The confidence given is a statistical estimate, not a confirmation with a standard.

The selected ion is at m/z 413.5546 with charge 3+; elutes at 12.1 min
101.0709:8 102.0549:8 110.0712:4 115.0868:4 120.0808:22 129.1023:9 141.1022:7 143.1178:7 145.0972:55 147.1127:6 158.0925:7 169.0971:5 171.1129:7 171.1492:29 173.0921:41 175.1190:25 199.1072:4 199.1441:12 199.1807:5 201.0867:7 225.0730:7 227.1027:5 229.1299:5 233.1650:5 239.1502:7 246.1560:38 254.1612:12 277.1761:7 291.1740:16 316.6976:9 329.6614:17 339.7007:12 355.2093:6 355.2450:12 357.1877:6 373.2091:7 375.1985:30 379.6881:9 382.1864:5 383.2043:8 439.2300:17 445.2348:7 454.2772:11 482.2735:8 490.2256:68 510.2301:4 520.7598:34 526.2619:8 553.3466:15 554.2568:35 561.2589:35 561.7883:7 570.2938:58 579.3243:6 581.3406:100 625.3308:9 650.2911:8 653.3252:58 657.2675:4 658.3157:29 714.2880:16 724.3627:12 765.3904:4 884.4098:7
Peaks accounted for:
175.1190 y1
246.1560 y2
375.1985 y3
490.2256 y4
561.2589 y5
658.3157 y6
329.6614 y6^2+
884.4098 y8
520.7598 y9^2+
570.2938 y10^2+
199.1441 b2
355.2450 b3
581.3406 b5
291.1740 b5^2+
339.7007 b6^2+
158.0925 y1-NH3
229.1299 y2-NH3
357.1877 y3-H2O
171.1492 a2
553.3466 a5
141.1022 internal PA-CO
169.0971 internal PA
199.1072 internal PE-CO
201.0867 internal EA
227.1027 internal PE
254.1612 internal RP
383.2043 internal RPE
482.2735 internal VRPE
102.0549 Imm-E
Sequence: VVRPEPADEAR (0.99)
Molecular formula: C52H87N17O18 | Theoretical neutral mass: 1237.6415 Da | Precursor mass error: +0.4 ppm | Bonds covered: 9 of 10 | Source protein: Phosphoenolpyruvate carboxylase (ppc, D6B2N8) | Species: Streptomyces albidoflavus | Precursor neutral mass: 1237.642 Da | Order taken from the database: P4-E5
Likely interfering peptide: TAVDTYR, 2+, precursor 413.21. Ions: b2 173.0921, y3 439.2300, y4 554.2568, y5 653.3252, y6 724.3627

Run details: The proteins underwent trypsin digestion. The instrument in this experiment was Orbitrap Exploris 480; ions were fragmented by HCD.